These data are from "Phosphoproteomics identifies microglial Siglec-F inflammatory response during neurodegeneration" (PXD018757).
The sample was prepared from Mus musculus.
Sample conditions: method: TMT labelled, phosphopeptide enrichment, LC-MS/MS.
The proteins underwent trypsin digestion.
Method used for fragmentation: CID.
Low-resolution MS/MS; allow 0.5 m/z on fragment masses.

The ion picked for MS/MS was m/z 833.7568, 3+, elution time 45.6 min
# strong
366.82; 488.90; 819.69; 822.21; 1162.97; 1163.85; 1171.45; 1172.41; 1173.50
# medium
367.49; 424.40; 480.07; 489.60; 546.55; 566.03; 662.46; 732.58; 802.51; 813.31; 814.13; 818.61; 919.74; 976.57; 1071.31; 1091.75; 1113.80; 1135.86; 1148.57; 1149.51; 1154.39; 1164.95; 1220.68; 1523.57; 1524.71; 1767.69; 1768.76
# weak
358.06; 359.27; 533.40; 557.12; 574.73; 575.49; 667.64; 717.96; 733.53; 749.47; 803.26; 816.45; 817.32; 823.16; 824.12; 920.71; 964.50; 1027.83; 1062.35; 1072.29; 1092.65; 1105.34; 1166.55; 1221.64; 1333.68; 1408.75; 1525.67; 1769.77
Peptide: [TMT6plex]-ESSESTNTTIEDEDTK[TMT6plex]VR
How sure: high
Mods: a TMT 6/10/11-plex tag on the N-terminus and a TMT 6/10/11-plex tag on K16; Chemical formula: C96[13C]8H173N25[15N]2O43; Precursor error: +3.8 ppm; From protein: Calcium/calmodulin-dependent protein kinase type II subunit alpha (Camk2a, P11798); Protein positions: 329-346; Protein's organism: Mus musculus; Precursor neutral mass: 2498.249 Da
Marked peaks: 359.27 (b1), 366.82 (y4++), 424.40 (y5++), 488.90 (y6++), 533.40 (b3 or b8++), 546.55 (y7++), 574.73 (b9-H2O++), 662.46 (b4), 667.64 (y9++), 717.96 (y10++), 732.58 (y4), 733.53 (y4 isotope), 749.47 (b5), 816.45 (y12-H2O++), 919.74 (y14++), 964.50 (b7), 976.57 (y6), 1027.83 (y16++), 1071.31 (y17++), 1091.75 (y7), 1092.65 (y7 isotope), 1113.80 (b16++), 1148.57 (b9-H2O), 1162.97 (b17++), 1166.55 (b9), 1220.68 (y8), 1221.64 (y8 isotope), 1333.68 (y9), 1408.75 (b11), 1523.57 (b12), 1524.71 (b12 isotope), 1767.69 (b14), 1768.76 (b14 isotope)